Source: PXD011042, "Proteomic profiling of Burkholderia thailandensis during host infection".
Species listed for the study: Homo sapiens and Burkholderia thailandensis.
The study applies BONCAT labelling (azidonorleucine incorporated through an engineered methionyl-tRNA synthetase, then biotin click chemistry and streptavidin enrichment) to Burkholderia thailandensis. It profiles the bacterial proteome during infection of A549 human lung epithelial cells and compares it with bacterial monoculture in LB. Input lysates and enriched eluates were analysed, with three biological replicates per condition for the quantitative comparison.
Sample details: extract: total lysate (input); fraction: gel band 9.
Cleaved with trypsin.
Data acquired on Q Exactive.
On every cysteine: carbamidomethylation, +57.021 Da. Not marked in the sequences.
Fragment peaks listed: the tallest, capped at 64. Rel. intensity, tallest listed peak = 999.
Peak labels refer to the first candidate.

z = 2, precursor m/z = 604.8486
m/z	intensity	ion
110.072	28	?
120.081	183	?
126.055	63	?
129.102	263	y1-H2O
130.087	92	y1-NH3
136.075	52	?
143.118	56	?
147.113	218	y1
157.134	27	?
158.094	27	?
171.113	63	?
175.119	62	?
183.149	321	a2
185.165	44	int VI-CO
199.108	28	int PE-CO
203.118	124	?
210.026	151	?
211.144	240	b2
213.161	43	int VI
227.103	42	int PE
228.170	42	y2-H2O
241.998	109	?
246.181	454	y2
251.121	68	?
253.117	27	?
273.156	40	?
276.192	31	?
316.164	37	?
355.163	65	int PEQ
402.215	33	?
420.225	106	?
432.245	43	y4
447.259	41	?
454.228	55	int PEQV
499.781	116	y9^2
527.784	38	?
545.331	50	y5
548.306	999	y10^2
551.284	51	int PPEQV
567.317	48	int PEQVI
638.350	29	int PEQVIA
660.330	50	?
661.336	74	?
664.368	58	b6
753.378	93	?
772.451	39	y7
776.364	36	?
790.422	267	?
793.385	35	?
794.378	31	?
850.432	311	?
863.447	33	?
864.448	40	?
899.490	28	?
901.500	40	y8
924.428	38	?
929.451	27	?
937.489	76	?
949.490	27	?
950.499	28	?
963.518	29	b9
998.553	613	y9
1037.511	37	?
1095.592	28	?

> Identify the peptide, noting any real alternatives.
IPPEQVIADVK
Match probability: 99%
Lower-ranked matches: none in contention